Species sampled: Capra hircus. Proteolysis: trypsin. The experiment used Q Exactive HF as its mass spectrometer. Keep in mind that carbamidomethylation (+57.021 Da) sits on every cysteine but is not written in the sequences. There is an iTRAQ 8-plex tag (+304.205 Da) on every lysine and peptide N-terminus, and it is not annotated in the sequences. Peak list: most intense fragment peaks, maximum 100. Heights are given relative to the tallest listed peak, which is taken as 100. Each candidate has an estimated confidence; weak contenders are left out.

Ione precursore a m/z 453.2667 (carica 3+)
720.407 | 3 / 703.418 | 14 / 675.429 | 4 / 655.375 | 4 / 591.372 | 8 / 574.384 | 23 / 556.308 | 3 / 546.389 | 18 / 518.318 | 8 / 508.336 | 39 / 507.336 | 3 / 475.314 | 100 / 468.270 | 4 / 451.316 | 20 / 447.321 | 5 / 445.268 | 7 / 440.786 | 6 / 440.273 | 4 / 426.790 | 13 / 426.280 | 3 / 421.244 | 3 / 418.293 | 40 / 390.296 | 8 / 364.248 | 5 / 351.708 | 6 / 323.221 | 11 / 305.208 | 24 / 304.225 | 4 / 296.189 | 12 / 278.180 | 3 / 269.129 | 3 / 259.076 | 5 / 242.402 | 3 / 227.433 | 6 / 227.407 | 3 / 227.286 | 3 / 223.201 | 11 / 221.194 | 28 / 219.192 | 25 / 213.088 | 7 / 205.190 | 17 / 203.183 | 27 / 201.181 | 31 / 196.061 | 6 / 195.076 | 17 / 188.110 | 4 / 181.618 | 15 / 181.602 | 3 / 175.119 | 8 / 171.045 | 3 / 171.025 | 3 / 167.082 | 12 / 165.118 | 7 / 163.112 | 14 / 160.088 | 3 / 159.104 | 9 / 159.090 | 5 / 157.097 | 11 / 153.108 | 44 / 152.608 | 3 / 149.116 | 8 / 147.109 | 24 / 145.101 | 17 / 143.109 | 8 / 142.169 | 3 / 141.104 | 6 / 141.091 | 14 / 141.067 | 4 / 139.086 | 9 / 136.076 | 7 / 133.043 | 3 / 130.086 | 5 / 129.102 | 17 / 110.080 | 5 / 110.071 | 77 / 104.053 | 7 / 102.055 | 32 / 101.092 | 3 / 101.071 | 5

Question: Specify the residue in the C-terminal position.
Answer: K (lysine).

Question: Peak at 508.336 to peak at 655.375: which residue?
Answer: A residue mass of 147.035, that of methionine (M) with oxidation, matches the observed gap of 147.039.

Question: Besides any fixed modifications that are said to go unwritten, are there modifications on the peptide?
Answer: Yes. Modification entry: oxidation on M5.

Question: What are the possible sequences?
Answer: LGVEM[+15.9949]GK
Estimated probability: 98%

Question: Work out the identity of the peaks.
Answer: E immonium = 102.06, M immonium = 104.05, tag ion = 305.21, a1+ = 390.30, b1+ = 418.29, a2+ = 447.32, y1+ = 451.32, b2+ = 475.31, y2+ = 508.34, a3+ = 546.39, b3+ = 574.38, y3-CH4SO+ = 591.37, y3+ = 655.38, a4+ = 675.43, b4+ = 703.42

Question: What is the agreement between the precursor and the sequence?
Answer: The error is -8.4 ppm relative to the theoretical m/z of 453.2705.

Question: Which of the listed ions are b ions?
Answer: b1, b2, b3 and b4.

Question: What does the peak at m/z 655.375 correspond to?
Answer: Ion: y3+. m/z: 655.375. Corresponds to the last 3 residues (MGK), charge 1+.